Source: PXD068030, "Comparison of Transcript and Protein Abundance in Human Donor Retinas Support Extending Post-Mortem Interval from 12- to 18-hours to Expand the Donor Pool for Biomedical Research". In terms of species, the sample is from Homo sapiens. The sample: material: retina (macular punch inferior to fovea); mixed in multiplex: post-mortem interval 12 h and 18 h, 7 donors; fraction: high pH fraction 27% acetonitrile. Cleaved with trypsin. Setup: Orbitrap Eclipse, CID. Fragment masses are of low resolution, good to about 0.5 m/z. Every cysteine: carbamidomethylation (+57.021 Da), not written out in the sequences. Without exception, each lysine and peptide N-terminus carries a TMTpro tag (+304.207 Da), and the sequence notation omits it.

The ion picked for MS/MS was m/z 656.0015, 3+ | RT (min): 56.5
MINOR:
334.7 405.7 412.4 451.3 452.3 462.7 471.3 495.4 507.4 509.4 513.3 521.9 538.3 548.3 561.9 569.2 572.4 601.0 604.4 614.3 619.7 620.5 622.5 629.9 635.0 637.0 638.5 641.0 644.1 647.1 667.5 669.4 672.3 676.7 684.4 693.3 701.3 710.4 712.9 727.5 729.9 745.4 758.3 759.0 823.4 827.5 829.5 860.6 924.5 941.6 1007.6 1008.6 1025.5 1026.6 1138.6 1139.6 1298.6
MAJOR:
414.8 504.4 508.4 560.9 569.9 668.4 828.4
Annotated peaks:
m/z 451.3: y1 +K
m/z 508.4: y2 +G
m/z 668.4: y3 +C
m/z 828.4: y4 +C
m/z 414.8: y4 2+
m/z 941.6: y5 +I
m/z 471.3: y5 2+
m/z 521.9: y6 2+ +T
m/z 572.4: y7 2+ +T
m/z 710.4: b3 +NCM
m/z 823.4: b4 +L
m/z 924.5: b5 +T
m/z 1025.5: b6 +T
m/z 1138.6: b7 +I
m/z 569.9: b7 2+
m/z 1298.6: b8 +C
m/z 729.9: b9 2+ +C
m/z 1007.6: b6-H2O
m/z 504.4: b6-H2O 2+
m/z 560.9: b7-H2O 2+
m/z 452.3: y1 13C
m/z 509.4: y2 13C
m/z 669.4: y3 13C
m/z 829.5: y4 13C
m/z 1026.6: b6 13C
m/z 1139.6: b7 13C
Putative peptide: NCMLTTICCGK [near certain, 99%]
Theoretical neutral mass: 1964.9801 Da; Explained intensity: 73%; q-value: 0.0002; Protein's organism: Homo sapiens; Measured neutral mass: 1964.983 Da